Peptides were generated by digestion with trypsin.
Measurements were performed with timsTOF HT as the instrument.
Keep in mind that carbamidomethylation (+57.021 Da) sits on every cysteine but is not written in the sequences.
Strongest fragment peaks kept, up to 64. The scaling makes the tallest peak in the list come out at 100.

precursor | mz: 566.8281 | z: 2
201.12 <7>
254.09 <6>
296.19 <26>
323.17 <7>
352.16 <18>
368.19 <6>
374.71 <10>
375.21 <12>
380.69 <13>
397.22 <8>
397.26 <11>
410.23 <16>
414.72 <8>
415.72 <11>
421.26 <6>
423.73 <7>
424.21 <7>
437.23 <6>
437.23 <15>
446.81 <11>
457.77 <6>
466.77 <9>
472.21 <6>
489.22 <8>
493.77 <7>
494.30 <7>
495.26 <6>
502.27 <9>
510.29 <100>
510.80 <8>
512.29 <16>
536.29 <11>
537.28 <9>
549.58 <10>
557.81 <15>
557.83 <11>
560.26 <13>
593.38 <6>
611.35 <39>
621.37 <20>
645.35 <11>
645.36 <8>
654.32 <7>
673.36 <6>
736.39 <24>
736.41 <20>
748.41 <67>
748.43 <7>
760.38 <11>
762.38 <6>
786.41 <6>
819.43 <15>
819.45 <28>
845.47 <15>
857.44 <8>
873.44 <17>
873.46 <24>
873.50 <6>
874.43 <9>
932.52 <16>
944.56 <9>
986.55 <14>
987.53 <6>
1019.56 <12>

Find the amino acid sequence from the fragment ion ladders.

The 2+ precursor at m/z 566.8281 corresponds to a neutral mass of 1131.642 Da.

y series from the C-terminal end, starting value H2O + H+ (19.018):
y ion 397.26: +378.24 = a gap, left open
y ion 512.29: +115.03 = D
y ion 611.35: +99.06 = V
y ion 748.41: +137.06 = H
y ion 819.45: +71.04 = A
y ion 932.52: +113.07 = L/I
y ion 1019.56: +87.04 = S
What is left from the last y ion to MH+: 113.09 = L/I

Here is the b series, read from the N-terminus and starting from a proton (1.007):
b ion 621.37: +620.36 = a gap, left open
b ion 736.41: +115.04 = D
b ion 873.46: +137.05 = H
b ion 986.55: +113.09 = L/I
Remaining mass between the last b ion and MH+ - H2O: 128.09 = K

Match: ISLAHVDHLK, calculated mass 1131.640 Da. Note that the steps do not separate L from I.

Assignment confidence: 0.99
Peak labels:
- y3, 397.26
- y4, 512.29
- y5, 611.35
- y6, 748.41
- y6^2+, 374.71
- y7, 819.45
- y7^2+, 410.23
- y8, 932.52
- y8^2+, 466.77
- y9, 1019.56
- y9^2+, 510.29
- b6, 621.37
- b7, 736.41
- b8, 873.46
- b8^2+, 437.23
- b9, 986.55
- b9^2+, 493.77
- y4-NH3, 495.26
- y8-H2O^2+, 457.77
- b3-H2O, 296.19
- precursor-H2O^2+, 557.83
- LAHV internal, 421.26
- HVDH internal, 489.22